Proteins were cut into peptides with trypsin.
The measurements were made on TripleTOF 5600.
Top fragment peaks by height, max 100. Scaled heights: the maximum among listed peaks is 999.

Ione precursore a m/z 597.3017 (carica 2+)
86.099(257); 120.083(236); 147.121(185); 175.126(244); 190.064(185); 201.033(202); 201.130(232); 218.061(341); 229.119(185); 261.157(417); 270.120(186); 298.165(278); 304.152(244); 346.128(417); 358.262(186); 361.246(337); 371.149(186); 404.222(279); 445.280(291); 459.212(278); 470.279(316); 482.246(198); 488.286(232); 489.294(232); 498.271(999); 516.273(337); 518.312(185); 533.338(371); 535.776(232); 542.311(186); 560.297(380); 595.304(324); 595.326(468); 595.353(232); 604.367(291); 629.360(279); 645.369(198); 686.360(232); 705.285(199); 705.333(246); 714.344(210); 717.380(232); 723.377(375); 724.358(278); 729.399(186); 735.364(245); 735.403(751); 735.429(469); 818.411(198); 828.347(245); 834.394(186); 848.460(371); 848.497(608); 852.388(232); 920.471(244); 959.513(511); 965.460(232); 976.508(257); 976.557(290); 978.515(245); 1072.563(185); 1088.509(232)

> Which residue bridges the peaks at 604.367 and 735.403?
Taking the difference yields 131.036, in agreement with methionine (M), residue mass 131.040.

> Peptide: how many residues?
Number of residues: 11.

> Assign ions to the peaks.
y3 +TLK 361.246, y5 +TA 533.338, y6 +A 604.367, y7 +M 735.403, y8 +L 848.497, y9 +Q 976.557, b2 +GC(+57.02) 218.061, b4 +QL 459.212, y9-NH3 959.513, a2 190.064, immonium L/I 86.099

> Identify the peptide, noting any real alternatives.
GC(+57.02)QLMATATLK [0.99]

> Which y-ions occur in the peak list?
y3, y5, y6, y7, y8 and y9.